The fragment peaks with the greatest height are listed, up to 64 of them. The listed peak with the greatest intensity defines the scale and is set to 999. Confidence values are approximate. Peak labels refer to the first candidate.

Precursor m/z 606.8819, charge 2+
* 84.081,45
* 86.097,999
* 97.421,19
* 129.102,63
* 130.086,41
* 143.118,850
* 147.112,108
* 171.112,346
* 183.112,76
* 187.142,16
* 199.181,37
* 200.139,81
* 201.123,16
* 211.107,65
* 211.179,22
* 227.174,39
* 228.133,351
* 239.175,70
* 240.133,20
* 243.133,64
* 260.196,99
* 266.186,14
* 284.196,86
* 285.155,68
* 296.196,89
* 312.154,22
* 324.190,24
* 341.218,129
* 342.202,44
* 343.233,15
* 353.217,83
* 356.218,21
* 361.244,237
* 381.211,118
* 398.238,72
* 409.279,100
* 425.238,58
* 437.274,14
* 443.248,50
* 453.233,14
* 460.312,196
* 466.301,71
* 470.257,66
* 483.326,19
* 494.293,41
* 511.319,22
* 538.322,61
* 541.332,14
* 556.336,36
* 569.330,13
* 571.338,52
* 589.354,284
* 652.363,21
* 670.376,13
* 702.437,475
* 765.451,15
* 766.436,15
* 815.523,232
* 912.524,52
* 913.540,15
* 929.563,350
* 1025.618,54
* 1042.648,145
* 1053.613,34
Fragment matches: 147.112 is y1 | 260.196 is y2 | 361.244 is y3 | 460.312 is y4 | 589.354 is y5 | 702.437 is y6 | 815.523 is y7 | 929.563 is y8 | 1042.648 is y9 | 171.112 is b2 | 284.196 is b3 | 398.238 is b4 | 511.319 is b5 | 129.102 is y1-H2O | 130.086 is y1-NH3 | 343.233 is y3-H2O | 571.338 is y5-H2O | 1025.618 is y9-NH3 | 266.186 is b3-H2O | 381.211 is b4-NH3 | 494.293 is b5-NH3 | 143.118 is a2 | 483.326 is a5 | 183.112 is internal-VT-H2O | 199.181 is internal-IL-CO | 200.139 is internal-LN-CO | 201.123 is internal-VT | 227.174 is internal-IL | 228.133 is internal-LN | 243.133 is internal-LQ[Deamidated] | 341.218 is internal-ILN | 342.202 is internal-LQ[Deamidated]V | 356.218 is internal-LLQ[Deamidated] | 443.248 is internal-LQ[Deamidated]VT | 470.257 is internal-NLLQ[Deamidated] | 84.081 is immonium K-NH3 | 86.097 is immonium L/I
Top hit: GILNLLQ[Deamidated]VTLK, 99%
Elemental formula: C56H101N13O16
Monoisotopic mass: 1211.7489 Da
Neutral mass: 1211.749 Da
Order taken from the database: G1-I2

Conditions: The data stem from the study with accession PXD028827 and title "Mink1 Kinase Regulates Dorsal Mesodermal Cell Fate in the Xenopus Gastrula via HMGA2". This sample is of Xenopus tropicalis origin. Conditions of this sample: material: whole embryo lysate, soluble fraction; genotype: mink1 crispant; treatment: Cas9 with mink1 sgRNA injection; time: stage 10. Instrument for these spectra: LTQ Orbitrap Elite.